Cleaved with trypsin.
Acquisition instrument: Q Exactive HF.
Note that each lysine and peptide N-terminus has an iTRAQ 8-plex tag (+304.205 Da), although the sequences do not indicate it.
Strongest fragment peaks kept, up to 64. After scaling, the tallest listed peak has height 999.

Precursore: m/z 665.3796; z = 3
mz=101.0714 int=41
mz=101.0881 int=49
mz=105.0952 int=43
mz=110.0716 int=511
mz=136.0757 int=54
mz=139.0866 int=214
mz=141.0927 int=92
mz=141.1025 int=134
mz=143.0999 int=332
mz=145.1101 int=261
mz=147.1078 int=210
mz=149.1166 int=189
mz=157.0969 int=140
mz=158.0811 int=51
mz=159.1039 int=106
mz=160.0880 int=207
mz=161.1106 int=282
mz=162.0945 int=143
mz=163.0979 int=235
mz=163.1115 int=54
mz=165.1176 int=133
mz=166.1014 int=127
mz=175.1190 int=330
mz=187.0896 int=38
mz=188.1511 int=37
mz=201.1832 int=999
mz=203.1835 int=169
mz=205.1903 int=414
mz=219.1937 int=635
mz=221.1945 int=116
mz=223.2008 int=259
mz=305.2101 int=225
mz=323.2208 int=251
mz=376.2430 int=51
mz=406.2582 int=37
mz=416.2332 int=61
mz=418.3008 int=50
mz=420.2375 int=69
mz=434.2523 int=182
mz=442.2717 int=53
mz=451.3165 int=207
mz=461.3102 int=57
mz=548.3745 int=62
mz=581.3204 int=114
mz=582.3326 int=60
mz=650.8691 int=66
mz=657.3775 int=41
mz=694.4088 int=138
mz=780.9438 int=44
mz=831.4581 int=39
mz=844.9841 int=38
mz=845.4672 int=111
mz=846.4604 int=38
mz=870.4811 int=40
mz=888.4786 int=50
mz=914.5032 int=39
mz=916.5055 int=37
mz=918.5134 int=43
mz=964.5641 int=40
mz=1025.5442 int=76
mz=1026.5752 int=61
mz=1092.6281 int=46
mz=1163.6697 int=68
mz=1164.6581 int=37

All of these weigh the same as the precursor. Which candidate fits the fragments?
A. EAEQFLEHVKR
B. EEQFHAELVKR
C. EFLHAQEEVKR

Option C: EFLHAQEEVKR. Looking at matched b and y ions, we get 3 for A, 3 for B and 12 for C.

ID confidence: firm, 99%
Assignments: 175.12 is y1; 964.56 is y5; 1092.63 is y6; 1163.67 is y7; 582.33 is y7(2+); 650.87 is y8(2+); 780.94 is y10(2+); 434.25 is b1; 581.32 is b2; 694.41 is b3; 831.46 is b4; 416.23 is b4(2+); 406.26 is a1; 101.07 is imm(Q); 110.07 is imm(H); 305.21 is intact tag